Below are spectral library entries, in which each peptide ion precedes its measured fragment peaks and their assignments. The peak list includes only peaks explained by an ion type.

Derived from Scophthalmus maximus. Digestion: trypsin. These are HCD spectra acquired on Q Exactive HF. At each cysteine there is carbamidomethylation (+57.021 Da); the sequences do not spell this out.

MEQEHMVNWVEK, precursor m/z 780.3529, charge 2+
110.071, 16.3 <immonium H>
129.102, 64.9 <y1-H2O>
130.086, 33.2 <y1-NH3>
147.113, 78.2 <y1>
159.092, 60.4 <immonium W>
233.095, 39.4 <a2>
240.097, 10.0 <internal EQ-H2O>
258.107, 26.5 <internal EQ>
258.144, 78.3 <y2-H2O>
261.091, 38.6 <b2>
276.156, 100.0 <y2>
301.128, 5.1 <internal NW>
375.223, 46.3 <y3>
389.148, 36.6 <b3>
490.194, 6.9 <a4>
500.201, 11.1 <b8^2+>
518.190, 20.3 <b4>
521.762, 31.4 <y8^2+>
531.235, 6.3 <internal MVNW>
561.305, 23.6 <y4>
584.728, 12.4 <b9-NH3^2+>
586.274, 8.3 <y9^2+>
593.246, 21.8 <b9^2+>
627.259, 27.0 <a5>
641.304, 38.3 <y10-H2O^2+>
641.800, 64.3 <y10-NH3^2+>
642.780, 7.7 <b10^2+>
650.312, 35.6 <y10^2+>
655.249, 53.5 <b5>
675.346, 50.4 <y5>
705.831, 24.1 <y11-H2O^2+>
707.301, 5.3 <b11^2+>
714.834, 41.0 <y11^2+>
758.294, 10.7 <a6>
771.347, 25.0 <parent-H2O^2+>
771.841, 40.6 <parent-NH3^2+>
774.413, 50.6 <y6>
786.289, 50.4 <b6>
857.366, 8.2 <a7>
885.358, 63.1 <b7>
905.454, 79.6 <y7>
971.404, 5.7 <a8>
999.401, 89.1 <b8>
1042.514, 92.8 <y8>
1168.460, 6.2 <b9-NH3>
1171.552, 48.4 <y9>
1185.483, 79.0 <b9>
1256.546, 7.3 <a10>
1267.519, 12.2 <b10-NH3>
1282.572, 11.4 <y10-NH3>
1284.547, 54.6 <b10>
1299.604, 22.9 <y10>
1413.598, 30.8 <b11>
1428.663, 5.1 <y11>
Confidence: very high

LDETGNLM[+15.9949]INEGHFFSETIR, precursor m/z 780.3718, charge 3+
110.072, 5.8 <immonium H>
120.081, 6.5 <immonium F>
172.072, 4.3 <internal GN>
175.119, 15.9 <y1>
201.124, 46.7 <a2>
203.103, 5.3 <internal ET-CO>
213.087, 9.5 <internal ET-H2O>
217.083, 6.0 <internal SE>
229.118, 100.0 <b2>
231.098, 7.9 <internal ET>
245.077, 20.7 <internal DE>
261.127, 6.4 <internal LM[+15.9949]>
273.120, 6.4 <internal TGN>
285.156, 5.1 <internal GNL>
288.202, 4.2 <y2>
328.116, 6.7 <internal DET-H2O>
330.165, 4.3 <a3>
346.125, 11.3 <internal DET>
358.160, 29.2 <b3>
389.251, 11.5 <y3>
432.194, 5.4 <internal GNLM[+15.9949]>
441.197, 4.9 <b4-H2O>
459.208, 9.4 <b4>
498.221, 6.4 <b5-H2O>
518.293, 6.8 <y4>
518.765, 6.2 <y8^2+>
547.279, 11.2 <y9^2+>
605.323, 20.7 <y5>
611.795, 6.4 <y10^2+>
613.245, 11.0 <b6-NH3>
630.273, 7.4 <b6>
660.303, 4.9 <y11-NH3^2+>
661.318, 7.1 <y17^3+>
668.817, 29.3 <y11^2+>
725.357, 43.8 <y12^2+>
743.356, 5.2 <b7>
752.393, 32.3 <y6>
766.879, 25.7 <y13-CH4SO^2+>
774.371, 4.4 <parent-H2O^3+>
789.874, 5.0 <y13-H2O^2+>
790.371, 6.1 <y13-NH3^2+>
798.878, 60.2 <y13^2+>
823.419, 15.7 <y14-CH4SO^2+>
855.422, 43.8 <y14^2+>
899.463, 41.0 <y7>
903.930, 6.3 <y15-NH3^2+>
908.952, 29.3 <y16-CH4SO^2+>
912.439, 20.8 <y15^2+>
932.442, 12.2 <y16-NH3^2+>
940.952, 63.8 <y16^2+>
959.474, 22.1 <y17-CH4SO^2+>
982.468, 7.6 <y17-H2O^2+>
982.968, 12.6 <y17-NH3^2+>
991.476, 45.4 <y17^2+>
1023.994, 9.4 <y18-CH4SO^2+>
1036.519, 15.9 <y8>
1056.005, 21.1 <y18^2+>
1093.546, 31.1 <y9>
1104.507, 6.7 <y19-H2O^2+>
1113.518, 23.9 <y19^2+>
1222.585, 17.9 <y10>
1336.627, 32.5 <y11>
1449.720, 18.7 <y12>
1532.752, 7.4 <y13-CH4SO>
Confidence: very high